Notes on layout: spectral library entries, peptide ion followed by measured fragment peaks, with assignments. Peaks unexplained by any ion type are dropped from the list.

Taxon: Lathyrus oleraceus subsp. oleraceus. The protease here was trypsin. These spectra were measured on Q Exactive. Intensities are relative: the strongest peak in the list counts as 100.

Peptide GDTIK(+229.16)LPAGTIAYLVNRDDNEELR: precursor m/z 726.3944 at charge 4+
136.075 : 10 [Y immonium]; 158.092 : 4 [y1-NH3+]; 175.119 : 28 [y1+]; 226.118 : 12 [internal PAG]; 230.170 : 100 [intact tag]; 256.093 : 7 [b3-H2O+]
274.103 : 9 [b3+]; 288.203 : 25 [y2+]; 327.167 : 8 [internal PAGT]; 363.721 : 4 [b5-H2O++]; 417.246 : 5 [y3+]; 572.395 : 13 [internal TIK(+229.16)]
660.332 : 22 [y5+]; 744.446 : 33 [b5+]; 775.357 : 6 [y6+]; 857.529 : 6 [b6+]; 890.385 : 4 [y7+]; 1242.577 : 4 [y10-NH3+]
1535.743 : 9 [y12+]; 1606.783 : 16 [y13+]; 1948.971 : 15 [y17+]; 2028.021 : 13 [y18-H2O+]; 2046.024 : 57 [y18+]
Match probability: 0.99

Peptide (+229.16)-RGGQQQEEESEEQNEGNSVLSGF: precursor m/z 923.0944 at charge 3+
120.081 : 70 [F immonium]; 166.086 : 71 [y1+]; 223.108 : 50 [y2+]; 230.170 : 62 [intact tag]; 310.139 : 14 [y3+]; 670.823 : 15 [b10-H2O++]
744.357 : 35 [b11++]; 800.364 : 12 [b12-NH3++]; 884.484 : 13 [b6+]; 1013.534 : 59 [b7+]; 1022.952 : 14 [b16++]; 1142.577 : 62 [b8+]
1271.619 : 100 [b9+]; 1358.651 : 43 [b10+]; 1616.740 : 76 [b12+]; 1744.791 : 64 [b13+]
Match probability: 0.99